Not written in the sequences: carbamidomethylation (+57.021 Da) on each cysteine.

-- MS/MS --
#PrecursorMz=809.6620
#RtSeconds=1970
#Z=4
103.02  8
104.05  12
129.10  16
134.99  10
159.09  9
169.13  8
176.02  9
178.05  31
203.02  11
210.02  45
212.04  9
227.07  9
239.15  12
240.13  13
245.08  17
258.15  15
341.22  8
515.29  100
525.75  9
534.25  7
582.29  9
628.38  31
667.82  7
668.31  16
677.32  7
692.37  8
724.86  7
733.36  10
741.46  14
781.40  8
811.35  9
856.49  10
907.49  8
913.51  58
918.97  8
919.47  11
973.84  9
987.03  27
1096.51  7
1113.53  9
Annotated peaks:
ion	m/z
y9+	907.49
y18++	987.03
y27+++	973.84
b2+ +ED	245.08
y1-H2O+	129.10
b2-H2O+	227.07
b11-H2O+	1113.53
immonium M	104.05
What it could be:
1. EDAPVGPHLQSMPSEQIRNQLTAMSSVLAK as its M+1 isotope (60%)
Measured neutral mass: 3234.619 Da (M+1 peak)

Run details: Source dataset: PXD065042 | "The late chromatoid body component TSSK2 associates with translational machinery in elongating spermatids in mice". Sample source (organism): Mus musculus. Sample details: strain: C57BL/6; material: testis lysate; treatment: anti-TSSK2 immunoprecipitation; extract: co-immunoprecipitation on Protein G beads. The protein sample was treated with trypsin for digestion. Mass spectrometer: Q Exactive HF. Fragmentation method: HCD.